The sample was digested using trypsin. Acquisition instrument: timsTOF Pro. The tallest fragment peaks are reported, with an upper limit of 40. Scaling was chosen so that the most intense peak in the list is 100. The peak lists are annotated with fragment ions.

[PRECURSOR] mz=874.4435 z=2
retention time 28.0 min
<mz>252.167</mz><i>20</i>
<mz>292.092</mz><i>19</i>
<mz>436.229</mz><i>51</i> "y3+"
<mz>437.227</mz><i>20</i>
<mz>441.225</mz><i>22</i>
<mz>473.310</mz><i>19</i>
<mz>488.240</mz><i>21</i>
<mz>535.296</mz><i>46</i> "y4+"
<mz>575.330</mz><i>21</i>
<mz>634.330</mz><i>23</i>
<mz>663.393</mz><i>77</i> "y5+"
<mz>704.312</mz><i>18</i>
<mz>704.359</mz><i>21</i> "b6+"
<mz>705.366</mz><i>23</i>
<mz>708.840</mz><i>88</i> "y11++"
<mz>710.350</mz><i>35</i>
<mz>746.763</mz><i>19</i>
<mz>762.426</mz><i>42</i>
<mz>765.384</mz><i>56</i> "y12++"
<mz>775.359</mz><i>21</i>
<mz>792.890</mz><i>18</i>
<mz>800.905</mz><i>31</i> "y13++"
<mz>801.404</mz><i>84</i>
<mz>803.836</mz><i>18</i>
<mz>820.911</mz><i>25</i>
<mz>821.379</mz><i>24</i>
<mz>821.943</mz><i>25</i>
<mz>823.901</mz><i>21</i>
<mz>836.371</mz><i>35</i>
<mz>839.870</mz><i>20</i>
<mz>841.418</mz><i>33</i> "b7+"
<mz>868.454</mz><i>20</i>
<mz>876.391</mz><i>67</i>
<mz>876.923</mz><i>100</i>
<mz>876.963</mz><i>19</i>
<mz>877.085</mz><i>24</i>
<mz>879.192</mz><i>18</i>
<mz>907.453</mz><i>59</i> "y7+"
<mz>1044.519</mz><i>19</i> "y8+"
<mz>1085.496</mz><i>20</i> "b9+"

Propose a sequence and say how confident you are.
FALKDEHEDKVNFR
Estimated confidence: almost certain, 99%

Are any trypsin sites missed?
n = 2; after K4 and K10.

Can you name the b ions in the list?
b6, b7 and b9.

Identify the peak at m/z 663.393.
m/z 663.393 is assigned as y5+, that is, the last 5 residues (KVNFR), charge 1+.

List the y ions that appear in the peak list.
y3, y4, y5, y7, y8, y11, y12 and y13.